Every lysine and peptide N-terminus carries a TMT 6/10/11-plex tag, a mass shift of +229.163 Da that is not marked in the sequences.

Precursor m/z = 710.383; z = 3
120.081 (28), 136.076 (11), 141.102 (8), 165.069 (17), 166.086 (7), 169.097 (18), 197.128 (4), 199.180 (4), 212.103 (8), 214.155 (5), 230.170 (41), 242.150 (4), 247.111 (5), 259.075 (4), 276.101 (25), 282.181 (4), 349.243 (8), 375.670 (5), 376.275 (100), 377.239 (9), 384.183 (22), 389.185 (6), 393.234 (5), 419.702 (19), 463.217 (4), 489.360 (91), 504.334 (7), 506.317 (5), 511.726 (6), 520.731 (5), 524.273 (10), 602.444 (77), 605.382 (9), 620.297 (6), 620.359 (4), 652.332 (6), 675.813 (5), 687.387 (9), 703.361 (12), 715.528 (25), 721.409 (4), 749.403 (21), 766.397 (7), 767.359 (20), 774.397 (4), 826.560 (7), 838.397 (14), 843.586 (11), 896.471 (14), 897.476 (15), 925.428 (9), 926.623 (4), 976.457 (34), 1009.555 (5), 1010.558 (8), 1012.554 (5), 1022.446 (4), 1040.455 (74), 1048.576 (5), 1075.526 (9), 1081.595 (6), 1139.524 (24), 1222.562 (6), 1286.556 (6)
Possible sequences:
1. FM[+15.9949]QDASDVM[+15.9949]QLLLK	0.99
Calculated mass: 2128.1314 Da
Matched intensity: 70%
Protein: Importin 5 (IPO5, F7C5S4)
Protein positions: 675-688
Observed mass: 2128.127 Da
Stretches of unproven order: none
Assigned peaks:
120.081 28 imm(F)
136.076 11 ?
141.102 8 ?
165.069 17 ?
166.086 7 ?
169.097 18 ?
197.128 4 ?
199.180 4 ?
212.103 8 ?
214.155 5 internal QL-CO
230.170 41 whole tag
242.150 4 internal QL
247.111 5 internal VM[+15.9949]
259.075 4 ?
276.101 25 internal M[+15.9949]Q
282.181 4 ?
349.243 8 a1
375.670 5 ?
376.275 100 y1
377.239 9 b1
384.183 22 ?
389.185 6 internal M[+15.9949]QL
393.234 5 ?
419.702 19 ?
463.217 4 ?
489.360 91 y2
504.334 7 ?
506.317 5 ?
511.726 6 ?
520.731 5 ?
524.273 10 b2
602.444 77 y3
605.382 9 ?
620.297 6 ?
620.359 4 ?
652.332 6 b3
675.813 5 ?
687.387 9 ?
703.361 12 b4-CH4SO
715.528 25 y4
721.409 4 ?
749.403 21 ?
766.397 7 ?
767.359 20 b4
774.397 4 b5-CH4SO
826.560 7 y5-NH3
838.397 14 b5
843.586 11 y5
896.471 14 ?
897.476 15 ?
925.428 9 b6
926.623 4 y6-CH4SO
976.457 34 b7-CH4SO
1009.555 5 ?
1010.558 8 ?
1012.554 5 ?
1022.446 4 b7-H2O
1040.455 74 b7
1048.576 5 ?
1075.526 9 b8-CH4SO
1081.595 6 ?
1139.524 24 b8
1222.562 6 b9-CH4SO
1286.556 6 b9

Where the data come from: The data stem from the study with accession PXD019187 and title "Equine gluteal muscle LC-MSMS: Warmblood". Source organism: Equus caballus. Experimental condition: strain: Warmblood; material: gluteus medius muscle; mixed groups: myofibrillar myopathy and control horses in one TMT10 set; extract: RIPA buffer protein extract, tryptic peptides. Peptides were produced with trypsin as the protease. Mass spectrometer used: Q Exactive HF.